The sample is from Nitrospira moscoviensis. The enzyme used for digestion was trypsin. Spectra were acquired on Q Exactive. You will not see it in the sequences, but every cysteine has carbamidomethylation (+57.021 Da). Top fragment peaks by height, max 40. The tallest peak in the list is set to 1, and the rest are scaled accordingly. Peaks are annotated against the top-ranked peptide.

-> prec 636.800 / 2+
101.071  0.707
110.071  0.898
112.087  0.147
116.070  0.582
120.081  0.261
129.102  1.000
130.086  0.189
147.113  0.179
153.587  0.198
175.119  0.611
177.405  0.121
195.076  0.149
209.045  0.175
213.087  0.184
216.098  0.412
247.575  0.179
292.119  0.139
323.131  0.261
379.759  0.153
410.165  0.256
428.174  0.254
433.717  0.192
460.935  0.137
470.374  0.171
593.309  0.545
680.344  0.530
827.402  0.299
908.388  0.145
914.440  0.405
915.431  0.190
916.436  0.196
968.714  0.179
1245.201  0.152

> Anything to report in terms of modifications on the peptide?
No reportable modification.

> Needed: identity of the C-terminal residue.
P, that is, proline.

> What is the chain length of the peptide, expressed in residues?
The peptide has 11 residues.

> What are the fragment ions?
116.070 y1; 593.309 y5; 680.344 y6; 827.402 y7; 914.440 y8; 213.087 b2-H2O; 428.174 b4-H2O; 101.071 Q immonium; 110.071 H immonium; 112.087 R-NH3 immonium; 120.081 F immonium

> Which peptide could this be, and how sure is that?
ETQSFSPSRHP
Estimated confidence: secure

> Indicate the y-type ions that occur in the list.
y1, y5, y6, y7 and y8.

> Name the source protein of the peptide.
Transcriptional regulatory protein DevR (DosR) (devR, A0A0K2G7Q0), residues 214 to 224.

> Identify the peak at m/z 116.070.
mz=116.070; ion=y1; description=the last residue (P), charge 1+